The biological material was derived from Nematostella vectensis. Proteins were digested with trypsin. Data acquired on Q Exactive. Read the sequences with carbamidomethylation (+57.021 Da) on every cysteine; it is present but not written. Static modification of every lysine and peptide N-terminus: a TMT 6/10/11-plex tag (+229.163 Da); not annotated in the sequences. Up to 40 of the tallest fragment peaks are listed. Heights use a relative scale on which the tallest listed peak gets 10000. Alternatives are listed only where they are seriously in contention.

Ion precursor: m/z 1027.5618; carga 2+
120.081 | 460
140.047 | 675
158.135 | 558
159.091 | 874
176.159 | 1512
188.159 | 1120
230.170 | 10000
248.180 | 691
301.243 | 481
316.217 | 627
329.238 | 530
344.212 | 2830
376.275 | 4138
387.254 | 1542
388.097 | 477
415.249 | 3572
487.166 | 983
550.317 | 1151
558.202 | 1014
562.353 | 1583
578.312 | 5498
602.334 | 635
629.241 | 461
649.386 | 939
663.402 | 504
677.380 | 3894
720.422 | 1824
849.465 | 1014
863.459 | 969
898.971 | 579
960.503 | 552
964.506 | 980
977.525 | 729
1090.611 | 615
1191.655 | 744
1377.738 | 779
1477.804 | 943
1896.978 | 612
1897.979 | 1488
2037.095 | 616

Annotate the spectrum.
159.091  immonium W
230.170  intact tag
316.217  a1
344.212  b1
376.275  y1
387.254  a2
415.249  b2
550.317  a3
562.353  y2
578.312  b3
649.386  a4
663.402  y3
677.380  b4
720.422  y4
849.465  y5
863.459  b5
960.503  y6-NH3
964.506  b6
977.525  y6
1090.611  y7
1191.655  y8
1377.738  y9

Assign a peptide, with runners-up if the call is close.
NAYVWTLQEGTWK
Assignment confidence: 0.99
Lower-ranked matches: none close

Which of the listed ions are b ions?
b1, b2, b3, b4, b5 and b6.

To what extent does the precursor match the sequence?
The calculated m/z is 1027.5592, so the error is +2.5 ppm.